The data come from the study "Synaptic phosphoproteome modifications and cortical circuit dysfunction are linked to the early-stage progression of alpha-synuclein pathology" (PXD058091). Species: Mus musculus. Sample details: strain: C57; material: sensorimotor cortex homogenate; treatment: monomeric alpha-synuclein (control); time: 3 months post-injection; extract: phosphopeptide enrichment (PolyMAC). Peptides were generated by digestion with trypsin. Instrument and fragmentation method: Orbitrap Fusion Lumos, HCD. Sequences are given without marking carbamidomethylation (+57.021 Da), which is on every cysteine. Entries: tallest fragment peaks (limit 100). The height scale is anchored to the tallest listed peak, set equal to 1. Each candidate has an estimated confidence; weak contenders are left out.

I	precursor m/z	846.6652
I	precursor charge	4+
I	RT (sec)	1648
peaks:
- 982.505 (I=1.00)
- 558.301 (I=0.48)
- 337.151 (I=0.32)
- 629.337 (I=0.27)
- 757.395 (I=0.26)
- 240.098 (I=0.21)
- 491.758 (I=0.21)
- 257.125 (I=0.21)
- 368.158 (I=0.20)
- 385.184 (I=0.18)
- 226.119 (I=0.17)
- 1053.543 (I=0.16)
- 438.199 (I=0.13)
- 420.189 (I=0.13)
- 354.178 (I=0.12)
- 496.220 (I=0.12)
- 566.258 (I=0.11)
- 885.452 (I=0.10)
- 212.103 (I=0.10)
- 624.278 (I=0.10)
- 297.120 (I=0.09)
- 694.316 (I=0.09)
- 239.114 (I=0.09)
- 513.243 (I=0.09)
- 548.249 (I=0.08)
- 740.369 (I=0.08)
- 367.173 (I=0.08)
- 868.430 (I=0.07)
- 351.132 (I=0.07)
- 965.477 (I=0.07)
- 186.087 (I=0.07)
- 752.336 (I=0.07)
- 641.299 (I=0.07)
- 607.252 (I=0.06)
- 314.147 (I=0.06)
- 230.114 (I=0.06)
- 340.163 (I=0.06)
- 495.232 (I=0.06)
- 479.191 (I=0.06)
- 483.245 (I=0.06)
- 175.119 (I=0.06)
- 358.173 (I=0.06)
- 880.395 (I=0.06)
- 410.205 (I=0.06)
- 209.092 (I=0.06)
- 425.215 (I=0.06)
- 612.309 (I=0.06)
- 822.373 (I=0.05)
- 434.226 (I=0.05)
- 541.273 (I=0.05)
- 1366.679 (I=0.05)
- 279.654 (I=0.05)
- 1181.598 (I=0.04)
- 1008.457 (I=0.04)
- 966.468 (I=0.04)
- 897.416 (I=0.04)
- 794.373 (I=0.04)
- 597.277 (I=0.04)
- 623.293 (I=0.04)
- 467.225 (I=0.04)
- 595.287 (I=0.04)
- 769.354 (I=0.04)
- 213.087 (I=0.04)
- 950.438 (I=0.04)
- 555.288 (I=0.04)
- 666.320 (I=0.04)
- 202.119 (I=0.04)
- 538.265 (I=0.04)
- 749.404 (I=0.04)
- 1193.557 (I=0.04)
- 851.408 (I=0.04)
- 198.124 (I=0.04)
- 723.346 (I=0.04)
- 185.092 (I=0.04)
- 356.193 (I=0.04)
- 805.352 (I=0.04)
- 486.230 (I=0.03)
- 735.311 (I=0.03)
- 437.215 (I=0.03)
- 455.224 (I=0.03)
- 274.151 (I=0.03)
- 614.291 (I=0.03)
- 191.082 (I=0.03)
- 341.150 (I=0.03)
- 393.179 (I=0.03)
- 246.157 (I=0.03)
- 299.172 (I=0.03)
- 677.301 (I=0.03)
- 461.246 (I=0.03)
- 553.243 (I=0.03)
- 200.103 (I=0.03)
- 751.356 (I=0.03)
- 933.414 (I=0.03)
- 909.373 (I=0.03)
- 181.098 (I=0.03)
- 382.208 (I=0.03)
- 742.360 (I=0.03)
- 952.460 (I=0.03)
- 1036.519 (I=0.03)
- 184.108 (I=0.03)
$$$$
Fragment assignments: 175.119 (y1 +R), 257.125 (b2 +QQ), 385.184 (b3 +Q), 513.243 (b4 +Q), 641.299 (b5 +Q), 769.354 (b6 +Q), 897.416 (b7 +Q), 434.226 (y8-NH3²⁺), 239.114 (b2-H2O), 240.098 (b2-NH3), 367.173 (b3-H2O), 368.158 (b3-NH3), 495.232 (b4-H2O), 496.220 (b4-NH3), 623.293 (b5-H2O), 624.278 (b5-NH3), 751.356 (b6-H2O), 752.336 (b6-NH3), 880.395 (b7-NH3), 1008.457 (b8-NH3), 340.163 (int. QNP)
Proposed sequence: QQQQQQQQQQQQQQQHSAVLAVSPSQNPR - very likely, 90%
Chemical formula: C137H223N51O50 | Precursor error: -4.7 ppm | Cleavages seen: 7 of 28 | Protein's organism: Mus musculus | Neutral mass: 3382.632 Da | Residues whose order the peaks leave open: Q8-P28